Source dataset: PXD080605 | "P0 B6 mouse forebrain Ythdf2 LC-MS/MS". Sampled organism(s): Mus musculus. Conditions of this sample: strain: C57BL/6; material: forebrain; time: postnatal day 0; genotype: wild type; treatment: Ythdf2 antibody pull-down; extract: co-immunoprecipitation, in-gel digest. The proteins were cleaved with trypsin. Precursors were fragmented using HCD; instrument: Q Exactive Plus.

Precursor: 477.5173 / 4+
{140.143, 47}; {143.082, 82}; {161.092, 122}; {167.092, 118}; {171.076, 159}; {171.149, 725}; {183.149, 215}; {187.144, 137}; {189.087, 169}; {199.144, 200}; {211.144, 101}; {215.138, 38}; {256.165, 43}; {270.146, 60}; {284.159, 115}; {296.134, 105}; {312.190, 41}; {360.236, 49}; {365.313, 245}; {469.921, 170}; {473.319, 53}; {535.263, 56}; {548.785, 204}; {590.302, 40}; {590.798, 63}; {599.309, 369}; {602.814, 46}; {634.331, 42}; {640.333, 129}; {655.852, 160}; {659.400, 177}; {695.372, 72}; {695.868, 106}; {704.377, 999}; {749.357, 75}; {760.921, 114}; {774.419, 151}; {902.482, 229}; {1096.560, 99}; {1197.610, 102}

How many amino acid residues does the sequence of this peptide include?
Residues: 16.

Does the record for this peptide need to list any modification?
Yes, carbamidomethylation on H9.

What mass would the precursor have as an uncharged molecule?
1906.040 Da; that is (m/z − 1.00728) times 4.

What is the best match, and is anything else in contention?
VVSTLPITH[Carbamidomethyl]QDWLRGK
Confidence in the match: 90%

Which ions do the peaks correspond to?
ion	m/z
y11++	704.38
a2+	171.15
y9++	599.31
y7+	902.48
LP-CO internal	183.15
y8++	548.79
b2+	199.14
y5+	659.40
y11+++	469.92
ST internal	189.09
y10++	655.85
ST-H2O internal	171.08
y6+	774.42
TL-CO internal	187.14
ST-CO internal	161.09
y12++	760.92
y11-NH3++	695.87
TH[Carbamidomethyl] internal	296.13
y9+	1197.61
LP internal	211.14
y8+	1096.56
PITH[Carbamidomethyl]QD internal	749.36
y11-H2O++	695.37
y9-NH3++	590.80
y4+	473.32
y3+	360.24
PITH[Carbamidomethyl]Q internal	634.33
TLP internal	312.19
y9-H2O++	590.30
TL internal	215.14

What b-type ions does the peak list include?
b2.

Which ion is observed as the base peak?
m/z 704.377 is assigned as y11++, that is, the last 11 residues (PITHQDWLRGK), charge 2+.